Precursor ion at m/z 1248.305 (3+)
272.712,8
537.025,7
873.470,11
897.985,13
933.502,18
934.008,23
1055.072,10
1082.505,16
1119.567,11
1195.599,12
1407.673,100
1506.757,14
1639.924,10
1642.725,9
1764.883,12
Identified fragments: {"1082.51": "y10", "1195.60": "y11", "1407.67": "y13", "1506.76": "y14", "873.47": "b8", "897.99": "b16++", "933.50": "b17++", "934.01": "b17++ isotope"}
Likeliest peptide: SSMVLELLPKPEVEELALEEVPDISYSDIGGLDR 60%
Measured neutral mass: 3741.893 Da

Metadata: In terms of species, the sample is from Ferrimicrobium acidiphilum DSM 19497. Protease for the digest: trypsin. Acquisition: HCD on Orbitrap Fusion.